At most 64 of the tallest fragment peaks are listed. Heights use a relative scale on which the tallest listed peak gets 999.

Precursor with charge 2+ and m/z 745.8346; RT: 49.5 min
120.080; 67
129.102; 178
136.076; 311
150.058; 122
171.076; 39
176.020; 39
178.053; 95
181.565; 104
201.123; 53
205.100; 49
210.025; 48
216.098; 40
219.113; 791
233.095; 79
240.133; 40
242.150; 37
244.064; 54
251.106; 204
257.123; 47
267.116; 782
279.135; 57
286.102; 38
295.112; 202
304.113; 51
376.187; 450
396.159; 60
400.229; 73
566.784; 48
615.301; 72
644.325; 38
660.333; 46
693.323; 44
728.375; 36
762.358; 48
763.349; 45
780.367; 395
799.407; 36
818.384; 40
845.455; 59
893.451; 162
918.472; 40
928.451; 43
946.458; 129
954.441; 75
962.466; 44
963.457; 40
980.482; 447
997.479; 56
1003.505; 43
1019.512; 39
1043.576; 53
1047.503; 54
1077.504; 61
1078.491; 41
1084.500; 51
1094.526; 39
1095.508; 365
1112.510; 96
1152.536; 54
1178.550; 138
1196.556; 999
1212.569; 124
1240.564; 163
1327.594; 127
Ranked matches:
1) YMTDSISRASQTM	almost certain
Modified residues: none | Molecular formula: C60H99N17O23S2 | Error: +0.4 ppm | Matched intensity: 62% | Backbone bonds with an ion: 10 of 12 | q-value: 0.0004 | Taxon: Homo sapiens | Peptide ends: one end was not made by the enzyme | Residues the ladder does not order: S7-R8, A9-S10
Peak labels:
mz,ion
150.06,y1 +M
251.11,y2 +T
780.37,y7
893.45,y8 +I
980.48,y9 +S
1095.51,y10 +D
1196.56,y11 +T
1327.59,y12 +M
295.11,b2 +YM
396.16,b3 +T
954.44,b8
1112.51,b10 +AS
1240.56,b11 +Q
233.10,y2-H2O
762.36,y7-H2O
962.47,y9-H2O
963.46,y9-NH3
1077.50,y10-H2O
1078.49,y10-NH3
1178.55,y11-H2O
267.12,a2
1212.57,a11
201.12,SI internal
216.10,SQ internal
286.10,TDS-H2O internal
304.11,TDS internal
136.08,Y immonium

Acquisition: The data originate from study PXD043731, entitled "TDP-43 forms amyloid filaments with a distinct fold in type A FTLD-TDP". Source species: Homo sapiens. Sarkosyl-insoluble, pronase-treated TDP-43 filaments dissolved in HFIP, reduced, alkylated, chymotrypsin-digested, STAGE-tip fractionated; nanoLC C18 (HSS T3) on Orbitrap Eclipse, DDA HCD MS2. Protease: chymotrypsin. The peptide ions were fragmented by HCD; the mass spectrometer was Orbitrap Eclipse.